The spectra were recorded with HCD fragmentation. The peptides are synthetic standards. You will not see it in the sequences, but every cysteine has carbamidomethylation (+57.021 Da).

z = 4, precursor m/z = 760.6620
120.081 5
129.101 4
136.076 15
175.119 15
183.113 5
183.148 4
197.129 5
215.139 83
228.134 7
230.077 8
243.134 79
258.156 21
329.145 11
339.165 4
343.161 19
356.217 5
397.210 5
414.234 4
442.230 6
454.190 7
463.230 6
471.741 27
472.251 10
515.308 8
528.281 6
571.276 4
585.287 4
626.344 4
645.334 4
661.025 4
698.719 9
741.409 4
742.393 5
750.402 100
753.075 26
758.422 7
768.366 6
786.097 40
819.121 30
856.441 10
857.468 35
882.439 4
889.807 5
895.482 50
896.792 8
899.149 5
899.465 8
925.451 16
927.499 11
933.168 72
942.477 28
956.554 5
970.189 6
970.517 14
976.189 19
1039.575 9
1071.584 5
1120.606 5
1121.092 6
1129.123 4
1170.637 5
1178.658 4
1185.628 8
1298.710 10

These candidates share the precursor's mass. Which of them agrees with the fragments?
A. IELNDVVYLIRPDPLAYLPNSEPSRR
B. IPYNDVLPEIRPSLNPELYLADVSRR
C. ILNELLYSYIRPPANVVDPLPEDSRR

IELNDVVYLIRPDPLAYLPNSEPSRR, candidate A.

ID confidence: 99%
Labelled peaks: imm. Y (136.076) | y1 (175.119) | a2 (215.139) | int. LN (228.134) | int. ND (230.077) | b2 (243.134) | y4++ (258.156) | int. NDV (329.145) | int. LND (343.161) | b3 (356.217) | int. DPLA (397.210) | int. LNDV (442.230) | y8-NH3++ (463.230) | y8++ (471.741) | y4 (515.308) | y9++ (528.281) | b5 (585.287) | y5-H2O (626.344) | y11++ (645.334) | y17+++ (661.025) | y18+++ (698.719) | y13++ (750.402) | y19+++ (753.075) | y20+++ (786.097) | y21+++ (819.121) | y15++ (856.441) | y22+++ (857.468) | y23+++ (895.482) | y8-NH3 (925.451) | y24+++ (933.168) | y8 (942.477) | y25+++ (976.189) | y19-NH3++ (1120.606)